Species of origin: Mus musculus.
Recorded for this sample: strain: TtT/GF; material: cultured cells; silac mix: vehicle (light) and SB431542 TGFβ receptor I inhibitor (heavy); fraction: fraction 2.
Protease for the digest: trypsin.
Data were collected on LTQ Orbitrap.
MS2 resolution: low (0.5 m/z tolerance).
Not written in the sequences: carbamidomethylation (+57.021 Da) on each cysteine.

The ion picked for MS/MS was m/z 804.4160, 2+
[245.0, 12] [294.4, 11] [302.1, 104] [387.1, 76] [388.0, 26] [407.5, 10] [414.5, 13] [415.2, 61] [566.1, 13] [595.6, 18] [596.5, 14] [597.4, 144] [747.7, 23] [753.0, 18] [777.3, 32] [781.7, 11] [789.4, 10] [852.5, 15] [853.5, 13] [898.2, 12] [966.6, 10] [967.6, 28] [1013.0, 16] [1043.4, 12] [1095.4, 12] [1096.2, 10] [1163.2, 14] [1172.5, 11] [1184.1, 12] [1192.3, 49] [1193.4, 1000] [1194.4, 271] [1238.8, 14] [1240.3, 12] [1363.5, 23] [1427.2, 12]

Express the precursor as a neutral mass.
1606.817 Da, calculated as (m/z − 1.00728) × 2.

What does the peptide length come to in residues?
It has 14 residues.

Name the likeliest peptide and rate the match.
IMGIPEDEQMGLLR(+6.02) (prob. 99%)

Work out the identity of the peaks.
b3: 302.1
a4: 387.1
b4: 415.2
y10(2+): 597.4
y13(2+): 747.7
y8: 967.6
y10: 1193.4
y10 M+1: 1194.4
y12: 1363.5

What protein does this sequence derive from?
Myosin-9 (Myh9, Q8VDD5), residues 328 to 341.

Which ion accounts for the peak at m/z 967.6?
The ion y8 gives the peak at m/z 967.6; it corresponds to the last 8 residues (DEQMGLLR), charge 1+.

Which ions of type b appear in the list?
b3 and b4.